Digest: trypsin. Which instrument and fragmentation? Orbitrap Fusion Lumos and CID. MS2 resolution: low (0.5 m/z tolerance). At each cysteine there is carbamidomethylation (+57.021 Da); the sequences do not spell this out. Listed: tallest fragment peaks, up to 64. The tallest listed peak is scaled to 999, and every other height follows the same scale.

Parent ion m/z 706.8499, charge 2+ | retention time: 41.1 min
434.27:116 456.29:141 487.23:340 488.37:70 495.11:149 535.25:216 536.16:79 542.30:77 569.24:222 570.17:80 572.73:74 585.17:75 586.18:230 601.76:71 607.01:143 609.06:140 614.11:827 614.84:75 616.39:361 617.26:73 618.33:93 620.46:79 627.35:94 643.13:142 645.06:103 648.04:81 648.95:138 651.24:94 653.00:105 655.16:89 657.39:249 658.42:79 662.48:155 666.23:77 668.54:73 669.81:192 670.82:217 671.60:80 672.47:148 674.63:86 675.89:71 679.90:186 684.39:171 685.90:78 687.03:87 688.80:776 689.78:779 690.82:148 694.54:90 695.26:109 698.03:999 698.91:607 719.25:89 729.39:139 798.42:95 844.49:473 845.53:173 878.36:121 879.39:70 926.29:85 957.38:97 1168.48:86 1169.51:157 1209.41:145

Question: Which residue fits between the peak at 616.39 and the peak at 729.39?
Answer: The match is leucine or isoleucine (L/I): gap 113.00, residue mass 113.08.

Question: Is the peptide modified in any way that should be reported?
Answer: None to report.

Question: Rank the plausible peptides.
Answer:
1. VSGPDIDIEGPEGK (prob. 99%)

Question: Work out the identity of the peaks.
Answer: y5 = 487.23; y6 = 616.39; y7 = 729.39; y8 = 844.49; y9 = 957.38; y11 = 1169.51; y11²⁺ = 585.17; y12²⁺ = 614.11; y13²⁺ = 657.39; b5 = 456.29; b6 = 569.24; b7 = 684.39; b9 = 926.29; b12 = 1209.41; b7-H2O = 666.23; parent-H2O²⁺ = 698.03; y5 M+1 = 488.37; b6 M+1 = 570.17; y6 M+1 = 617.26; y8 M+1 = 845.53

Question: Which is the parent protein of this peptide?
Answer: Neuroblast differentiation-associated protein AHNAK (AHNAK, Q09666, Homo sapiens), residues 2422 to 2435.

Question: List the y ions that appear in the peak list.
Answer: y5, y6, y7, y8, y9, y11, y12 and y13.

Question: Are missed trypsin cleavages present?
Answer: The peptide contains none.

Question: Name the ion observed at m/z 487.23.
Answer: The peak at m/z 487.23 belongs to y5, i.e. the last 5 residues (GPEGK), charge 1+.